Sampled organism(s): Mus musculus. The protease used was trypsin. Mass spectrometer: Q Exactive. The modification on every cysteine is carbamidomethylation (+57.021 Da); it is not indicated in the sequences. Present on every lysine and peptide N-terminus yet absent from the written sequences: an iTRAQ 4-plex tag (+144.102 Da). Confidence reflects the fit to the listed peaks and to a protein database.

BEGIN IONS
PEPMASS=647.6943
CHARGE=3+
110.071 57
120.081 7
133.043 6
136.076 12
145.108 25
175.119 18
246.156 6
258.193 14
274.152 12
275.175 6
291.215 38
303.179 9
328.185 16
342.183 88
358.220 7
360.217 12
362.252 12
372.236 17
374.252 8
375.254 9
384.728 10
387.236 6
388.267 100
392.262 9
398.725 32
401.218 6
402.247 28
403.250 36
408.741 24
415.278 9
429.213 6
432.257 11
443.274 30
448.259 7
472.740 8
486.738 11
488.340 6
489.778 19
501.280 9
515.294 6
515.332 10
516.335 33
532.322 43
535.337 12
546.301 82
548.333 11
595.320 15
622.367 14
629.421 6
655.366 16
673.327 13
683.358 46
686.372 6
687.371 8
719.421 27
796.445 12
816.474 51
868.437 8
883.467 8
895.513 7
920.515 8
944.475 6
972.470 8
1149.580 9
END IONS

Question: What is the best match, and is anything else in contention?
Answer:
* SSINHLVTEPPSFPK 99%

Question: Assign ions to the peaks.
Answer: y1 (291.215) | y2 (388.267) | y3 (535.337) | y4 (622.367) | y5 (719.421) | y5^2 (360.217) | y6 (816.474) | y6^2 (408.741) | b3 (432.257) | b4 (546.301) | b5 (683.358) | b5^2 (342.183) | b6 (796.445) | b6^2 (398.725) | b7 (895.513) | b7^2 (448.259) | b8-18^2 (489.778) | a5 (655.366) | int PPSF (429.213) | imm H (110.071) | imm F (120.081) | cleaved tag (145.108)

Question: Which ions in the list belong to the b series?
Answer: b3, b4, b5, b6 and b7.